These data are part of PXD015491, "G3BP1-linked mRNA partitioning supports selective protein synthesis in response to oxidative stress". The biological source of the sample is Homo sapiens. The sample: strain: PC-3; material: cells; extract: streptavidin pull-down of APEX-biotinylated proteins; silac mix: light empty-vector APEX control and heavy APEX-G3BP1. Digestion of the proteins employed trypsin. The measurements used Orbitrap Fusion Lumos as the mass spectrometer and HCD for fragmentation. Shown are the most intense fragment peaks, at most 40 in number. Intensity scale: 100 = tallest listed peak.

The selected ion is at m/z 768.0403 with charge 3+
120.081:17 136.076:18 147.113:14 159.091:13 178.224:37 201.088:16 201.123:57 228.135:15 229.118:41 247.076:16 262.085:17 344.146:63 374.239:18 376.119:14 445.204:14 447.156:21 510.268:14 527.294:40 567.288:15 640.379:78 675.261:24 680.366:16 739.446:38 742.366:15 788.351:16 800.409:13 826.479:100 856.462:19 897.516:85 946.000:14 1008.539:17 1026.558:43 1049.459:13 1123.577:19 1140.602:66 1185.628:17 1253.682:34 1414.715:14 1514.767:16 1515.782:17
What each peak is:
mz,ion
147.11,y(1)
374.24,y(3)
527.29,y(4)
640.38,y(5)
739.45,y(6)
826.48,y(7)
897.52,y(8)
1026.56,y(9)
1140.60,y(10)
1253.68,y(11)
1514.77,y(13)
229.12,b(2)
344.15,b(3)
675.26,b(6)
788.35,b(7)
510.27,y(4)-NH3
1008.54,y(9)-H2O
1123.58,y(10)-NH3
201.12,a(2)
201.09,internal AE
228.14,internal LN
247.08,internal DM
262.09,internal TC[Carbamidomethyl]
376.12,internal EDM
447.16,internal EDMA
1515.78,y(13) 13C
Peptide: VEDMAELTC[Carbamidomethyl]LNEASVLH[Oxidation]NLK
Match confidence: high, 90%
Mods: carbamidomethylation on C9 and oxidation on H17 | Formula: C96H160N26O35S2 | Theoretical neutral mass: 2301.0981 Da | Error: +0.4 ppm | Explained intensity: 79% | Cleavages seen: 14 of 19 | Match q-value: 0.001